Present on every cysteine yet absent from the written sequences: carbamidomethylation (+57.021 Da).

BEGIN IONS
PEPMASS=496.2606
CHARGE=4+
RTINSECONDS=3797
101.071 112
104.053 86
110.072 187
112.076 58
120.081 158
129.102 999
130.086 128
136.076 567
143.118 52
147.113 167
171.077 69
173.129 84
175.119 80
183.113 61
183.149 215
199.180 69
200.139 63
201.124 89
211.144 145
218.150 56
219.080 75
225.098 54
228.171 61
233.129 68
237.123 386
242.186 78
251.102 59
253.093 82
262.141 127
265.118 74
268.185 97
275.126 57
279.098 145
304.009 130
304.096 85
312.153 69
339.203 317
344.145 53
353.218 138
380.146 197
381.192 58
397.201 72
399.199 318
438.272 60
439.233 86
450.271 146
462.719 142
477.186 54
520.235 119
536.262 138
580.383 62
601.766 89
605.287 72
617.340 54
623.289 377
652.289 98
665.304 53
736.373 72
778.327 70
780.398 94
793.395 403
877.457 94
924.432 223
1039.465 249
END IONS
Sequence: IKPLQVTYDMGISHHDK
Assignment confidence: 99%
Not ruled out: none
Formula: C88H140N24O26S | Calculated monoisotopic mass: 1981.0091 Da | Precursor mass error: +2.1 ppm | Bond coverage: 13 of 16 | Protein match: Exodeoxyribonuclease (lexA, A0AAI8MM40) | Location: 71-87 | Protein's organism: Helicobacter cinaedi | Observed mass: 1981.013 Da
Fragment assignments:
101.071,immonium Q
104.053,immonium M
110.072,immonium H
129.102,y1-H2O+
130.086,y1-NH3+
136.076,immonium Y
147.113,y1+
173.129,internal VT-CO
183.113,internal VT-H2O
183.149,internal PL-CO
201.124,internal VT
211.144,internal PL
218.150,b4-NH3++
225.098,internal SH
237.123,internal TY-CO
242.186,b2+
251.102,internal YD-CO
253.093,internal HD
262.141,y2+
265.118,internal TY
275.126,internal HH
279.098,internal YD
304.096,internal DMG
339.203,internal PLQ
380.146,internal TYD
381.192,y3-H2O+
397.201,y7++
399.199,y3+
438.272,internal PLQV
462.719,y8++
477.186,internal SHHD
520.235,y9++
536.262,y4+
580.383,b5+
601.766,y10++
623.289,y5+
652.289,y11++
736.373,y6+
793.395,y7+
924.432,y8+
1039.465,y9+

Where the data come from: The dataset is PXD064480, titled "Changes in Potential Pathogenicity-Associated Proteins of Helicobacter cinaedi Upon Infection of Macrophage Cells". Derived from Helicobacter cinaedi CCUG 18818 = ATCC BAA-847. The sample: strain: ATCC BAA-847. The protease used was trypsin. Data were collected on Q Exactive HF.